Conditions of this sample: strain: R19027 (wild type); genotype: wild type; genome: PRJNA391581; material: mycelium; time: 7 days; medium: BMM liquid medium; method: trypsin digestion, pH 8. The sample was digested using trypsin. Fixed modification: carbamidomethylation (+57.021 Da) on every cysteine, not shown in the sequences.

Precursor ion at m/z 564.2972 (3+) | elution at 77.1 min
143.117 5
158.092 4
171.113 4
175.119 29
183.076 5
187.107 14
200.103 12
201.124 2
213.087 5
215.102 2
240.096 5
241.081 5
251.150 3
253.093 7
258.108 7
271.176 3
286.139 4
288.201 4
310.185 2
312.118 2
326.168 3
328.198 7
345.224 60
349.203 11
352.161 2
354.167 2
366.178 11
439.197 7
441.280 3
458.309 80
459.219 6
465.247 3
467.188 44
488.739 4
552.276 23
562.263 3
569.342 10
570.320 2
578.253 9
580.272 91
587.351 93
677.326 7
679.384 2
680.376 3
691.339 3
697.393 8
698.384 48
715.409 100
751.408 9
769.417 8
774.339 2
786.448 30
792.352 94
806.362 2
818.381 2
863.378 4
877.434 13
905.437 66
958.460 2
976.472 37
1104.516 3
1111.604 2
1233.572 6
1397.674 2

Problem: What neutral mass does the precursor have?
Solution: The neutral mass is 1689.870 Da, from (m/z − 1.00728) × 3.

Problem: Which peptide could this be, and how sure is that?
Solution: DVDHLPDLAQELGIR
P(correct): 99%

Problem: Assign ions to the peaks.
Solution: y6 (715.409) | b7 (792.352) | y5 (587.351) | b5 (580.272) | y4 (458.309) | b8 (905.437) | y3 (345.224) | y6-NH3 (698.384) | b4 (467.188) | b9 (976.472) | y7 (786.448) | y1 (175.119) | a5 (552.276) | a2 (187.107) | internal AQ (200.103) | y6-H2O^2 (349.203) | internal DHL (366.178) | y5-H2O (569.342) | y6-H2O (697.393) | y7-NH3 (769.417) | internal QE (258.108) | internal DH (253.093) | y3-NH3 (328.198) | a4 (439.197) | b6 (677.326) | b11 (1233.572) | internal QE-H2O (240.096) | internal LG-CO (143.117) | internal PD (213.087) | y1-NH3 (158.092) | b9^2 (488.739) | internal LG (171.113) | y2 (288.201) | y4-NH3 (441.280) | internal LPD (326.168) | internal VDHL (465.247) | y2-NH3 (271.176) | internal HL (251.150) | b5-H2O (562.263) | internal VDH (352.161) | b2 (215.102) | y10 (1111.604) | b9-H2O (958.460) | b7-H2O (774.339) | y5-NH3 (570.320) | b3-H2O (312.118)

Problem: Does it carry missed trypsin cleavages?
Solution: No missed cleavages.

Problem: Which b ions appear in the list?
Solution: b2, b4, b5, b6, b7, b8, b9 and b11.